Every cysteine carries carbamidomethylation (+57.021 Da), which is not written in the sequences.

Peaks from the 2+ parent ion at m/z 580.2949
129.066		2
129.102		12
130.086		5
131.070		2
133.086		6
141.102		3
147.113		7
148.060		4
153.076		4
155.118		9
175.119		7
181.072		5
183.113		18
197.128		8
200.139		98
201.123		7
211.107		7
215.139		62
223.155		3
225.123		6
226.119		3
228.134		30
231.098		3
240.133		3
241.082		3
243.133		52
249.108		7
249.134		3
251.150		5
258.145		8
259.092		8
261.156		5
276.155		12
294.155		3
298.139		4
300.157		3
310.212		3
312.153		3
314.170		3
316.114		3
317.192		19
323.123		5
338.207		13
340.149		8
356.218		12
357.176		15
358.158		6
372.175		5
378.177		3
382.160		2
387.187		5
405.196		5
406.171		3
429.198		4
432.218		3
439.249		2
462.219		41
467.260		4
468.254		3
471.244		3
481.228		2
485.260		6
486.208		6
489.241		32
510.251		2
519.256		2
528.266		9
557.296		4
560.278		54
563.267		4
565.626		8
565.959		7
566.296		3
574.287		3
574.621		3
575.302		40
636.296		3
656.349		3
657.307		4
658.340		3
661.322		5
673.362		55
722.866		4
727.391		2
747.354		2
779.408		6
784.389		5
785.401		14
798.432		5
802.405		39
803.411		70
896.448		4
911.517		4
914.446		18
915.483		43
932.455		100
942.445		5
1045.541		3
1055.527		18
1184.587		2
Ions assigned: y1 +K 147.113 | y2 +E 276.155 | y3 +E 405.196 | y4 +G 462.219 | y5 +L 575.302 | y7 +EV 803.411 | y8 +Q(deam) 932.455 | y9 +L 1045.541 | b2 +NL 228.134 | b3 +Q(deam) 357.176 | y1-H2O 129.102 | y1-NH3 130.086 | y2-H2O 258.145 | y3-H2O 387.187 | y5-H2O 557.296 | y7-H2O 785.401 | y8-H2O 914.446 | b2-NH3 211.107 | b3-NH3 340.149 | a2 200.139 | int LQ(deam)-CO 215.139 | int Q(deam)E-CO 231.098 | int Q(deam)E-H2O 241.082 | int LQ(deam) 243.133 | int Q(deam)E 259.092 | int LGE 300.157 | int GEE 316.114 | int Q(deam)EV 358.158 | int LQ(deam)E 372.175 | int LGEE 429.198 | int LQ(deam)EV 471.244
Proposed sequence: NLQ(deam)EVLGEEK - confident, 99%
Mods: deamidation on Q3
Chemical formula: C49H82N12O20
Bond coverage: 8 of 9
Protein: Tyrosine--tRNA ligase, cytoplasmic (YARS1, P54577)
Organism: Homo sapiens
Precursor neutral mass: 1158.575 Da
Order not shown by the fragments: E4-V5

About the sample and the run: Organism: Homo sapiens. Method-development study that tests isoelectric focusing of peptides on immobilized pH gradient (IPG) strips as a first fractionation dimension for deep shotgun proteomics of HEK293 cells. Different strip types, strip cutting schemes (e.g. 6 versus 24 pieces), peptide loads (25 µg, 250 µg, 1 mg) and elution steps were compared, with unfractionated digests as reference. Experimental condition: run type: fraction series; strain: HEK293; material: cells; fraction: 07. Digested with trypsin. Fragmentation method: HCD.